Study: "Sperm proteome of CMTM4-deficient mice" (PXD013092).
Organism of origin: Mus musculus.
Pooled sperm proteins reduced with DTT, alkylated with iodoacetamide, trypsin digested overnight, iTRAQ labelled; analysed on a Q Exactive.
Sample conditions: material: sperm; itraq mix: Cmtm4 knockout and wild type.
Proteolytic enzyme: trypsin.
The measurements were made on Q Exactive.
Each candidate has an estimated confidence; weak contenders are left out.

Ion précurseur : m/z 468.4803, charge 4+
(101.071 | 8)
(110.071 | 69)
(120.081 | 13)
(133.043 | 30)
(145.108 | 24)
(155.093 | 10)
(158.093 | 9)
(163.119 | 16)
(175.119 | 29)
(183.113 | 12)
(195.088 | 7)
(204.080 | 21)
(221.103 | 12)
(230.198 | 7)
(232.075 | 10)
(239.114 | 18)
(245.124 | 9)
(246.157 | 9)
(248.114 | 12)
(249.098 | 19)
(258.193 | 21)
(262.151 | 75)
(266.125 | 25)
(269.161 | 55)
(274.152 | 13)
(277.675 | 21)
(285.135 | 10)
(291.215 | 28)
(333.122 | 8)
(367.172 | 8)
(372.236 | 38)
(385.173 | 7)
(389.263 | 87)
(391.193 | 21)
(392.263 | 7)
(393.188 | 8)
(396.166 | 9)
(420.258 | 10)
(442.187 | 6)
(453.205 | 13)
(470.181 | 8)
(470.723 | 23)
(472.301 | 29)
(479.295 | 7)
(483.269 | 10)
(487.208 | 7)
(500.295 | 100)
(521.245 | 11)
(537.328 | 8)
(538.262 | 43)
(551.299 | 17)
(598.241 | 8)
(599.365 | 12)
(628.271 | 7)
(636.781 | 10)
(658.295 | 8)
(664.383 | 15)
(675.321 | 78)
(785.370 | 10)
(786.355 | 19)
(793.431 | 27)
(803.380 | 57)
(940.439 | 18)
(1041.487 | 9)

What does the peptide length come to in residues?
Peptide length = 14 residues.

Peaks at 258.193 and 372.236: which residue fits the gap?
Subtraction gives 114.043, which matches the residue mass of asparagine (N) (114.043).

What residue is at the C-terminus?
The residue is arginine (R).

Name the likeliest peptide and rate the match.
[+144.1021]-LNQVC[+57.0215]ATHQHFESR (99%)

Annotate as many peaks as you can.
b3	500.295
y5	675.321
y2	262.151
imm(H)	110.071
y6	803.380
y4	538.262
b2	372.236
imm(C(cam))	133.043
y1	175.119
a3	472.301
int(HQ)	266.125
whole tag	145.108
y7^2	470.723
int(C[+57.0215]A-28)	204.080
y3	391.193
b1	258.193
y6-17	786.355
y7	940.439
int(TH)	239.114
imm(F)	120.081
b4	599.365
int(TH-18)	221.103
y8^2	521.245
int(C[+57.0215]A)	232.075
b3-17	483.269
y10^2	636.781
y6-18	785.370
int(HF)	285.135
y2-17	245.124
y8	1041.487
y1-17	158.093
y5-17	658.295
int(C[+57.0215]AT)	333.122
int(THQ)	367.172
imm(Q)	101.071
y6-18^2	393.188
int(C[+57.0215]ATH)	470.181
a1	230.198
y10-17^2	628.271

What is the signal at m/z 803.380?
That's y6 at m/z 803.380, in other words the last 6 residues (QHFESR), charge 1+.

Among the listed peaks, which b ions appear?
b1, b2, b3 and b4.

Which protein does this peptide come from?
Unconventional myosin-Ib (Myo1b, P46735), residues 479 to 492.